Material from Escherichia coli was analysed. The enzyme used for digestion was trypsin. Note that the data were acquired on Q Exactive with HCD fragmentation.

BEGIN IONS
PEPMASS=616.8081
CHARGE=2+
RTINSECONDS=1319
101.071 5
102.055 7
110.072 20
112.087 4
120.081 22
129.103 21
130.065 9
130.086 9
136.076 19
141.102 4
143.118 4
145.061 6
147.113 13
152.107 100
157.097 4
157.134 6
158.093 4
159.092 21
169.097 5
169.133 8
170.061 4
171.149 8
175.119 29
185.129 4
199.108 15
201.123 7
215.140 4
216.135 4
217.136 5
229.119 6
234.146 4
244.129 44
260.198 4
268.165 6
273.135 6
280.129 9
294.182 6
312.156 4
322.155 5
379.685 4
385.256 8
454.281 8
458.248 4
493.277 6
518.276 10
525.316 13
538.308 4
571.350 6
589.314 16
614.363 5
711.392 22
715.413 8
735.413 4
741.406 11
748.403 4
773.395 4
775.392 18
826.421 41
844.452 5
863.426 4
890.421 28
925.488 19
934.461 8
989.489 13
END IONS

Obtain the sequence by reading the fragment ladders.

Precursor (2+) at m/z 616.8081: neutral mass 1231.602 Da.

Reading from the C-terminal end, the y series starts at water plus a proton (19.018):
y1 175.119: +156.101 = R
y2 322.155: +147.036 = M(+15.99)
y? 518.276: +196.121 = a gap that may be P + V (this step gives no order)
y? 589.314: +71.038 = A
y? 775.392: +186.078 = W
y? 890.421: +115.029 = D
y? 989.489: +99.068 = V
Last y ion to whole peptide (MH+): 243.12 = a gap that may be D + K, or G + W, or R + S (this step gives no order)

b ions, from the N-terminus, starting at a proton (1.007):
b2 145.061: +144.054 = a gap that may be G + S (this step gives no order)
b3 244.129: +99.068 = V

So far the sequence reads [144.054]VVDWA[196.121]M[Oxidation]R, with masses in place of the unread parts.

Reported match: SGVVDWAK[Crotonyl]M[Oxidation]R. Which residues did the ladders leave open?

SG weighs 144.053, for the gap of 144.054.
K[Crotonyl] weighs 196.121, for the gap of 196.121.
Whole peptide: calculated 1231.602 Da, measured 1231.602.

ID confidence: high
What each peak is: {"b3": 244.129, "y6-CH4SO": 826.421, "y1": 175.119, "y6": 890.421, "y5-CH4SO": 711.392, "immonium W": 159.092, "y7-CH4SO": 925.488, "y5": 775.392, "y4": 589.314, "y4-CH4SO": 525.316, "y7": 989.489, "y3": 518.276, "y3-CH4SO": 454.281, "b2": 145.061, "y2": 322.155, "a3": 216.135, "immonium R-NH3": 112.087, "y1-NH3": 158.093, "y5-NH3²⁺": 379.685}